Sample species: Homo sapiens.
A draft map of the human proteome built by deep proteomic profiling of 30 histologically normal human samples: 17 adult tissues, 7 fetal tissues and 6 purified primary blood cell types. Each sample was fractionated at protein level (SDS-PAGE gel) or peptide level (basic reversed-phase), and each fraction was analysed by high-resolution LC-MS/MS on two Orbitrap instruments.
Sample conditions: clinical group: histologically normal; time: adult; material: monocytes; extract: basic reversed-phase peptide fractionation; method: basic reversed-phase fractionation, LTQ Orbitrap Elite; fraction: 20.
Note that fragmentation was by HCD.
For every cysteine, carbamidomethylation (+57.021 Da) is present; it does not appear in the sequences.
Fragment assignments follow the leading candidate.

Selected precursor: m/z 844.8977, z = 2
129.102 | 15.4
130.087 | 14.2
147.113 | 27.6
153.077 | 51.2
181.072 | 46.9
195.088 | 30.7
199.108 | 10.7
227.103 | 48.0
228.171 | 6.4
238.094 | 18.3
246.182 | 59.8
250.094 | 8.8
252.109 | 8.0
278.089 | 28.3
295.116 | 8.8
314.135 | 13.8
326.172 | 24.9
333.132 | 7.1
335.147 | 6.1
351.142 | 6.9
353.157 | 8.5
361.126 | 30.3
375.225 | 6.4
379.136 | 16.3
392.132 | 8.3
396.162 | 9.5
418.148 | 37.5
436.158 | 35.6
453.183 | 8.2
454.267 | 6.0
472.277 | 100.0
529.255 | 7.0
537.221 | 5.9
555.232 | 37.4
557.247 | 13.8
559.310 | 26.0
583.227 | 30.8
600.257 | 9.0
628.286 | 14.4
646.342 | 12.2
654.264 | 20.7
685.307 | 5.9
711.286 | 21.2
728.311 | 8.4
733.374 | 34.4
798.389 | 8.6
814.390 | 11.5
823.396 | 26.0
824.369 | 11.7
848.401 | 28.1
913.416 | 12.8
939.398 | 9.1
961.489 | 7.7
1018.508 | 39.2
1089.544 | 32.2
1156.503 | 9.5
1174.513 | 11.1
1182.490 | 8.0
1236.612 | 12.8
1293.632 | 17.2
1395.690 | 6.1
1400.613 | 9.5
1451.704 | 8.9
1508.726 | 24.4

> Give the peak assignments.
y1 +K = 147.11; y2 +V = 246.18; y3 +E = 375.23; y4 +P = 472.28; y5 +S = 559.31; y6 +S = 646.34; y7 +S = 733.37; y8 +D = 848.40; y9 +I = 961.49; y10 +G = 1018.51; y11 +A = 1089.54; y12 +F = 1236.61; y13 +G = 1293.63; y15 +GT = 1451.70; y16 +G = 1508.73; b1 +(carb)-H = 181.07; b2 +G = 238.09; b3 +G = 295.12; b4 +T = 396.16; b5 +G = 453.18; b6 +F = 600.26; b8 +AG = 728.31; y1-H2O = 129.10; y1-NH3 = 130.09; y2-H2O = 228.17; y4-H2O = 454.27; a1 = 153.08; int(PE-CO) = 199.11; int(PE) = 227.10; int(SPE) = 314.14; int(PEV) = 326.17

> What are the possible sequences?
(carb)-HGGTGFAGIDSSSPEVK (near certain)